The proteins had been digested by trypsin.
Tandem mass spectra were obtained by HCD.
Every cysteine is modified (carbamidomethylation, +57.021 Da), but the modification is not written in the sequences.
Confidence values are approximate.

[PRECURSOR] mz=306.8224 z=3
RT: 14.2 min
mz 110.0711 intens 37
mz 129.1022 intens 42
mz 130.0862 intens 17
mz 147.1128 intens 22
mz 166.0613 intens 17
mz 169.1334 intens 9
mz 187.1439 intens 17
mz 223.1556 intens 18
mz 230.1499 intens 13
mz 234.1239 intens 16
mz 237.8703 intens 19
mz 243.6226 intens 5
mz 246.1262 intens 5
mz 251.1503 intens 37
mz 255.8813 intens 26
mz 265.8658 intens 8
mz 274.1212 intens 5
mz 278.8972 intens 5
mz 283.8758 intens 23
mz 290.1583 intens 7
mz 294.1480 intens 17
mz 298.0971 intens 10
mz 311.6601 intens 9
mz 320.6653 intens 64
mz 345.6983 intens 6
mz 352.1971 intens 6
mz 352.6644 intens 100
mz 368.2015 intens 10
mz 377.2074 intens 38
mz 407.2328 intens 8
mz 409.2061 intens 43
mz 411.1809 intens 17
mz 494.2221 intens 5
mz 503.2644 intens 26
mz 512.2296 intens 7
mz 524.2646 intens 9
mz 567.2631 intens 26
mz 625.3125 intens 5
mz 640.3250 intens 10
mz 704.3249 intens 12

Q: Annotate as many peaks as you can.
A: 352.66 [y5²⁺], 320.67 [y5-CH4SO²⁺], 409.21 [y6²⁺], 129.10 [y1-H2O], 377.21 [y6-CH4SO²⁺], 110.07 [imm. H], 251.15 [int. LH], 567.26 [y4], 503.26 [y4-CH4SO], 147.11 [y1], 223.16 [int. LH-CO], 294.15 [y2], 130.09 [y1-NH3], 187.14 [a2], 411.18 [int. LHC], 230.15 [y2-CH4SO], 704.32 [y5], 640.33 [y5-CH4SO], 298.10 [int. HC], 524.26 [int. LHCL], 407.23 [y3], 512.23 [b4], 352.20 [b3], 625.31 [b5], 274.12 [int. CL], 494.22 [b4-H2O], 246.13 [int. CL-CO]

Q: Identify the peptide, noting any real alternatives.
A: TLHCLM[+15.9949]K
Conf.: 0.99

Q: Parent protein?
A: Golgi apparatus protein 1 (GLG1, Q92896), residues 461 to 467.

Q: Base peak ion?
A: m/z: 352.6644 | Ion: y5²⁺ | Description: the last 5 residues (HCLMK), charge 2+

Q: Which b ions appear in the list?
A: b3, b4 and b5.

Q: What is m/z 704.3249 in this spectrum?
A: You are looking at y5 at m/z 704.3249, which corresponds to the last 5 residues (HCLMK), charge 1+.